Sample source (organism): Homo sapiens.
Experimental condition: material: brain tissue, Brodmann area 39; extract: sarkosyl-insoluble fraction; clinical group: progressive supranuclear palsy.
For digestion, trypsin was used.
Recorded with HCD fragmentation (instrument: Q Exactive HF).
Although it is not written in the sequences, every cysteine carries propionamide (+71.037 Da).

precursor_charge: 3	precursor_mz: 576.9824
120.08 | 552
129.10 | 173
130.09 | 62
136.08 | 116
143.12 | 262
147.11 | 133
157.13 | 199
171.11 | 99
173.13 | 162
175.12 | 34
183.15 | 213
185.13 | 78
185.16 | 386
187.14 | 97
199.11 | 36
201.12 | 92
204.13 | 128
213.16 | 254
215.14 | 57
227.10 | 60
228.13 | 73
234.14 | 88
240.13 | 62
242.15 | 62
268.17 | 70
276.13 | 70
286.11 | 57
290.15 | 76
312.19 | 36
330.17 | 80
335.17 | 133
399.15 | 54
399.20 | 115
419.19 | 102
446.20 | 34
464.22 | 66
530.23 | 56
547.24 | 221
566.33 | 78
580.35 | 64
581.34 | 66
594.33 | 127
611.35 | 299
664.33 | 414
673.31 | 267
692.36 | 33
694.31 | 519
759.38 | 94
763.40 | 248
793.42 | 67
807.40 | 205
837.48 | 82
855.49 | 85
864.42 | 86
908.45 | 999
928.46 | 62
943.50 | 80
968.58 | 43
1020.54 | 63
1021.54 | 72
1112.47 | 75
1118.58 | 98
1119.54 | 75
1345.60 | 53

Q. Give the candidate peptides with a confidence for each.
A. LVINGNPITIFQERD
P(correct): 99%

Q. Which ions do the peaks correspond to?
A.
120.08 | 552 [imm F]
129.10 | 173 [?]
130.09 | 62 [?]
136.08 | 116 [?]
143.12 | 262 [?]
147.11 | 133 [?]
157.13 | 199 [?]
171.11 | 99 [?]
173.13 | 162 [?]
175.12 | 34 [?]
183.15 | 213 [?]
185.13 | 78 [?]
185.16 | 386 [a(2)]
187.14 | 97 [int. IT-CO]
199.11 | 36 [?]
201.12 | 92 [?]
204.13 | 128 [?]
213.16 | 254 [b(2)]
215.14 | 57 [int. IT]
227.10 | 60 [?]
228.13 | 73 [int. IN]
234.14 | 88 [?]
240.13 | 62 [?]
242.15 | 62 [?]
268.17 | 70 [?]
276.13 | 70 [int. FQ]
286.11 | 57 [int. NGN]
290.15 | 76 [y(2)]
312.19 | 36 [int. PIT]
330.17 | 80 [?]
335.17 | 133 [?]
399.15 | 54 [?]
399.20 | 115 [int. INGN]
419.19 | 102 [y(3)]
446.20 | 34 [?]
464.22 | 66 [?]
530.23 | 56 [?]
547.24 | 221 [y(4)]
566.33 | 78 [?]
580.35 | 64 [?]
581.34 | 66 [?]
594.33 | 127 [b(6)-NH3]
611.35 | 299 [b(6)]
664.33 | 414 [?]
673.31 | 267 [?]
692.36 | 33 [?]
694.31 | 519 [y(5)]
759.38 | 94 [?]
763.40 | 248 [?]
793.42 | 67 [?]
807.40 | 205 [y(6)]
837.48 | 82 [?]
855.49 | 85 [?]
864.42 | 86 [?]
908.45 | 999 [y(7)]
928.46 | 62 [?]
943.50 | 80 [?]
968.58 | 43 [?]
1020.54 | 63 [?]
1021.54 | 72 [y(8)]
1112.47 | 75 [?]
1118.58 | 98 [y(9)]
1119.54 | 75 [?]
1345.60 | 53 [?]

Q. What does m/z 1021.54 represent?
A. The signal at m/z 1021.54 is annotated y(8): the last 8 residues (ITIFQERD), charge 1+.